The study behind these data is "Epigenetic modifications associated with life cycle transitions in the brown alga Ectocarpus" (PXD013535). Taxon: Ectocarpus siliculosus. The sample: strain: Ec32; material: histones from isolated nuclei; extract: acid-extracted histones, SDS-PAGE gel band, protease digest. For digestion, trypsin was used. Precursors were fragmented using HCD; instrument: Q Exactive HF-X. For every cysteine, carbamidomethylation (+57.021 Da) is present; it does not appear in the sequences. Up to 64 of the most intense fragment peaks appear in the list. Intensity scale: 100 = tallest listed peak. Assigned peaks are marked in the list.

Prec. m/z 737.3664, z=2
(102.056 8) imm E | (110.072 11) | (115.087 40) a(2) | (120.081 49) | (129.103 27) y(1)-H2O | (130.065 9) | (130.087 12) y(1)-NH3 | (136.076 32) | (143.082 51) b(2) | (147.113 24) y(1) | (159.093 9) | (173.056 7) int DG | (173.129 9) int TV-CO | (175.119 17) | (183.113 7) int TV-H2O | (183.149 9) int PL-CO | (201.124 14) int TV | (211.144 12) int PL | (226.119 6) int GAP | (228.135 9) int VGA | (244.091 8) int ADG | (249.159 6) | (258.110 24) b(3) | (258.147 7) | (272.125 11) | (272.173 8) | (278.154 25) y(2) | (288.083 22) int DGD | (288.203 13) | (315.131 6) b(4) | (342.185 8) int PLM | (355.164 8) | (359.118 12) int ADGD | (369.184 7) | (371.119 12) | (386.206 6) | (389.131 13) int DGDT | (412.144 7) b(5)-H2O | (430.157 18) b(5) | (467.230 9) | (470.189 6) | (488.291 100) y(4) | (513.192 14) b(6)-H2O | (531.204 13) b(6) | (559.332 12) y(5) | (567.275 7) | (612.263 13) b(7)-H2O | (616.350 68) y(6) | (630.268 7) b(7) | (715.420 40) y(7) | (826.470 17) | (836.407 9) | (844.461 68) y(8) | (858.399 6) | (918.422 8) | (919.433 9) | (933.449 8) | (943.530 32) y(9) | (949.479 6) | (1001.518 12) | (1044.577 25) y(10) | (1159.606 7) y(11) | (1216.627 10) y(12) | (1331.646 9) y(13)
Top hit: AADGDTVEVGAPLMK (prob. 0.99)
Modifications: none
Explained intensity: 72%
Bond coverage: 12 of 14
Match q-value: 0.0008
Stretches of unproven order: P12-L13